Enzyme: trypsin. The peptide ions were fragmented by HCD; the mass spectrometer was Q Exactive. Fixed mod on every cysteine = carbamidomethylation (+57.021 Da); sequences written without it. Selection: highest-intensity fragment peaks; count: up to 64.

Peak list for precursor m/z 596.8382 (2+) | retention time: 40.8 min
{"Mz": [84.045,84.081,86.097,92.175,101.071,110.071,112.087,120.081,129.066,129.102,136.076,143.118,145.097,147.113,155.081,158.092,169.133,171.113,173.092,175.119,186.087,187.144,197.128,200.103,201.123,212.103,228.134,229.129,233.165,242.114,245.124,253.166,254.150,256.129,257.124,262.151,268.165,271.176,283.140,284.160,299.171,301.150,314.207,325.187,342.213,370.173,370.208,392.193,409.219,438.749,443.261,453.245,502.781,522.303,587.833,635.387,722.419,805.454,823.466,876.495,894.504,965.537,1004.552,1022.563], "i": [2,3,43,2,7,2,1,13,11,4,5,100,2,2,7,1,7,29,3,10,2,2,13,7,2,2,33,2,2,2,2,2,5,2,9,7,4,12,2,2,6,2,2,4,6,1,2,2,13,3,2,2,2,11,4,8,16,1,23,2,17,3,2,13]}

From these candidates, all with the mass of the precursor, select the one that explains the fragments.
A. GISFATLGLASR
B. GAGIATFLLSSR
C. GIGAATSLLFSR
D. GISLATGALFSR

Choice C (GIGAATSLLFSR).

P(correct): 99%
Interpreted peaks: 143.118 (a2); 86.097 (imm L/I); 228.134 (b3); 171.113 (b2); 823.466 (y7); 894.504 (y8); 722.419 (y6); 120.081 (imm F); 409.219 (y3); 1022.563 (y10); 271.176 (a4); 522.303 (y4); 129.066 (GA internal); 175.119 (y1); 635.387 (y5); 200.103 (GAA internal); 262.151 (y2); 155.081 (AT-H2O internal); 101.071 (GA-CO internal); 299.171 (b4); 342.213 (a5); 587.833 (prec-H2O(2+)); 438.749 (y8-H2O(2+)); 965.537 (y9); 173.092 (AT internal); 392.193 (y3-NH3); 301.150 (GAAT internal); 370.208 (b5); 245.124 (y2-NH3); 876.495 (y8-H2O); 1004.552 (y10-H2O); 201.123 (SL internal); 502.781 (y10-H2O(2+)); 145.097 (AT-CO internal); 453.245 (b6-H2O); 314.207 (SLL internal); 112.087 (imm R-NH3); 805.454 (y7-H2O); 158.092 (y1-NH3)